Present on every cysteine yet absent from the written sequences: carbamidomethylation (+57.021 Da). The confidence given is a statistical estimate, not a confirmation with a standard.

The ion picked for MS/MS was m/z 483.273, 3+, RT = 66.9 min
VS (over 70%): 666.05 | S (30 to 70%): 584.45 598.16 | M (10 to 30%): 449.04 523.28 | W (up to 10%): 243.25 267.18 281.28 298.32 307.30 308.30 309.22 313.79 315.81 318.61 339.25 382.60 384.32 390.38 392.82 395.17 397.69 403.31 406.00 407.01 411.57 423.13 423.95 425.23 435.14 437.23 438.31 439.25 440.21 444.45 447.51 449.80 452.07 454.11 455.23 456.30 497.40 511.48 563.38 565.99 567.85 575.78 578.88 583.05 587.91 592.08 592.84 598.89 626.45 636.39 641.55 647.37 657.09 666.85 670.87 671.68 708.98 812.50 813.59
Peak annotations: 281.28 [y2] | 523.28 [y4] | 636.39 [y5] | 384.32 [b3] | 497.40 [b4] | 626.45 [b5] | 812.50 [b6] | 584.45 [b9++] | 666.05 [b10++] | 813.59 [b6 iso1]
Interpretation: RNLLEWLNKYV
P(correct): 0.99
PTMs: none
Elemental formula: C68H106N18O17
Monoisotopic mass: 1446.7983 Da
Backbone bonds with an ion: 7 of 10
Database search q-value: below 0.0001
Neutral mass: 1446.797 Da
Stretches of unproven order: R1-L3, N8-K9

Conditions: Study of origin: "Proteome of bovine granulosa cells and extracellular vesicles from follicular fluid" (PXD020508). Organism of origin: Bos taurus. Recorded for this sample: material: granulosa cells; setting: small antral follicles 3-6 mm; extract: SDS-PAGE 10 bands, in-gel trypsin digest. Proteolysis was carried out with trypsin. Source instrument: LTQ Orbitrap Velos. Expect fragment mass errors of up to 0.5 m/z.